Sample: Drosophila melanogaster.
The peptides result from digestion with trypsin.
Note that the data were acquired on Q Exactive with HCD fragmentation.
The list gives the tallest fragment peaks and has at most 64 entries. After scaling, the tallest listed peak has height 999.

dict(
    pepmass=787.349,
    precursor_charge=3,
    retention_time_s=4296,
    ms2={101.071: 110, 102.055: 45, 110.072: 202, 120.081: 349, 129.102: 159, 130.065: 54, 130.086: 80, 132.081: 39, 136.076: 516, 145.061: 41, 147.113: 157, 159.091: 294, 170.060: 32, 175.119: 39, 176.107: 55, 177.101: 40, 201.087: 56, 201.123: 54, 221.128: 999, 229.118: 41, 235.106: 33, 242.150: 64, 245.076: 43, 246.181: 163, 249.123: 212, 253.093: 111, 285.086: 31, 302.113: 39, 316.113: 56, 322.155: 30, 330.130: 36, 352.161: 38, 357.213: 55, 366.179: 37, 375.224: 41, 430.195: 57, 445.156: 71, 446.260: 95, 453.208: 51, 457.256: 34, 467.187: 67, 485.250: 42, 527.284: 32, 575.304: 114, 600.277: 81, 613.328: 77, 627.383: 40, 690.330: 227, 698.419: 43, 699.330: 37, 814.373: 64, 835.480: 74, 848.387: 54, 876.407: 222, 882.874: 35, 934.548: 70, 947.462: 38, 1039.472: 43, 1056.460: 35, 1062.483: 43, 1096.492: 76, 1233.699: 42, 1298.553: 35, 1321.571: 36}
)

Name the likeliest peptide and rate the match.
TFFSIHDVDSN[+0.9840]GYWDEAEVK
Estimated probability: 0.95
Lower-ranked matches: none found

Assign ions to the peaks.
ion	m/z
y1	147.113
y2	246.181
y3	375.224
y4	446.260
y5	575.304
y6	690.330
y7	876.407
y8	1039.472
y9	1096.492
y11	1298.553
y15^2	882.874
y18^2	1056.460
b2	249.123
b7	848.387
b8	947.462
b9	1062.483
b12	1321.571
y1-18	129.102
y1-17	130.086
y3-18	357.213
y7-17^2	430.195
a2	221.128
internal EA	201.087
internal SI	201.123
internal EV	229.118
internal FS	235.106
internal DE	245.076
internal HD	253.093
internal WD	302.113
internal DEA	316.113
internal DVD	330.130
internal HDV	352.161
internal IHD	366.179
internal DEAE	445.156
internal SIHD	453.208
internal HDVD	467.187
internal FSIH	485.250
E immonium	102.055
H immonium	110.072
F immonium	120.081
Y immonium	136.076
W immonium	159.091

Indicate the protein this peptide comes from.
Calcium binding EF-hand protein (NUCB1, O16124), residues 242 to 261.

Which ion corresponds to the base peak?
The ion a2 gives the peak at m/z 221.128; it corresponds to the first 2 residues (TF), charge 1+, minus CO.

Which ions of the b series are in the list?
b2, b7, b8, b9 and b12.